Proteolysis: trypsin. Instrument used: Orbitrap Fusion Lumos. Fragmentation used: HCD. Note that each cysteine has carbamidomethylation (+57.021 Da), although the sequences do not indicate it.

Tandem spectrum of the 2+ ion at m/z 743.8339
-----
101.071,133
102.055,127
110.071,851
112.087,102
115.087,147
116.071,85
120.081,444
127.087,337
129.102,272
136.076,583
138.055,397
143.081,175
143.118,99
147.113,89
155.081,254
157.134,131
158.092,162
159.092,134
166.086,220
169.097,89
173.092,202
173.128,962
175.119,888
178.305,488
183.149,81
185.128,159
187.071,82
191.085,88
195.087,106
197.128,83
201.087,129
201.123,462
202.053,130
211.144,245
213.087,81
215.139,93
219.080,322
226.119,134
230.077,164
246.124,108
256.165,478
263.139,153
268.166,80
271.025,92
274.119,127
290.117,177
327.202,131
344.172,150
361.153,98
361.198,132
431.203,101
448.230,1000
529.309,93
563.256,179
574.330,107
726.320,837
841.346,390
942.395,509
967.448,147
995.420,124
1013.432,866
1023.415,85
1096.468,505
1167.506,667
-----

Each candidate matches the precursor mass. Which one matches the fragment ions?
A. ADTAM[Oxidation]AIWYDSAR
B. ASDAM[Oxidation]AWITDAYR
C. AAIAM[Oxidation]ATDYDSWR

C, i.e. AAIAM[Oxidation]ATDYDSWR.

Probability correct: 0.99
Peak assignments:
112.087,imm R-NH3
115.087,a_2
136.076,imm Y
143.081,b_2
155.081,int AT-H2O
157.134,int AI-CO
158.092,y_1-NH3
159.092,imm W
173.092,int AT
175.119,y_1
185.128,int AI
191.085,int AM[Oxidation]-CO
219.080,int AM[Oxidation]
246.124,int SW-CO
256.165,b_3
274.119,int SW
290.117,int AM[Oxidation]A
327.202,b_4
344.172,y_2-NH3
361.198,y_2
431.203,y_3-NH3
448.230,y_3
563.256,y_4
726.320,y_5
841.346,y_6
942.395,y_7
995.420,y_8-H2O
1013.432,y_8
1096.468,y_9-CH4SO
1167.506,y_10-CH4SO